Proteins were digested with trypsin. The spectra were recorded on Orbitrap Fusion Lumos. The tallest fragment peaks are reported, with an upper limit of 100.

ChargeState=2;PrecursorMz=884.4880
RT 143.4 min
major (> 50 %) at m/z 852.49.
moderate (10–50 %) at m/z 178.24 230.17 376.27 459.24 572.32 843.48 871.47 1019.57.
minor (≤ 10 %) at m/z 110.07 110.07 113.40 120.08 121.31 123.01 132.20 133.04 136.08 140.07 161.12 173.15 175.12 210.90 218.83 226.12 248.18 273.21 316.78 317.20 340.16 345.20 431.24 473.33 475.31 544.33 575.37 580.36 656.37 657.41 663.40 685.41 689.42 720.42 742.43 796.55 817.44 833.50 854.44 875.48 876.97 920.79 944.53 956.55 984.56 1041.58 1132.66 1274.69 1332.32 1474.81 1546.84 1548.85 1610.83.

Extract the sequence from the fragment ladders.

Precursor: m/z 884.4880; charge: 2+; neutral mass: 1766.961 Da.

b ions: N-terminus first, starting mass one proton (1.007):
b1 345.20: +344.19 = D with the terminal +229.16
b2 459.24: +114.04 = N
b3 572.32: +113.08 = L/I
b4 685.41: +113.09 = L/I
b5 742.43: +57.02 = G
b6 871.47: +129.04 = E
b7 984.56: +113.09 = L/I
b8 1041.58: +57.02 = G
Step from the last b ion to MH+ less water: 708.38 = a gap (residues unknown)

That gives [TMT6plex]-DNLLGELG(708.38 Da); these steps do not settle the rest. Read L as L or I.

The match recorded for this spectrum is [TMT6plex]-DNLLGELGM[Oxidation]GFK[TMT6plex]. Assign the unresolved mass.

The gap of 708.38 is M[Oxidation]GFK[TMT6plex], calculated 708.383.
Its calculated mass is 1766.964 Da, and the precursor gives 1766.961.

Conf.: 99%
Marked peaks: y1 +K[TMT6plex] = 376.27; y3 +GF = 580.36; b1 +[TMT6plex]-D = 345.20; b2 +N = 459.24; b3 +L = 572.32; b4 +L = 685.41; b5 +G = 742.43; b6 +E = 871.47; b7 +L = 984.56; b8 +G = 1041.58; y4-CH4SO = 663.40; y5-CH4SO = 720.42; y6-CH4SO = 833.50; y8-CH4SO = 1019.57; y9-CH4SO = 1132.66; b6-NH3 = 854.44; a1 = 317.20; a2 = 431.24; a3 = 544.33; a4 = 657.41; a7 = 956.55; precursor-CH4SO^2 = 852.49; precursor-H2O^2 = 875.48; imm. F = 120.08; tag ion = 230.17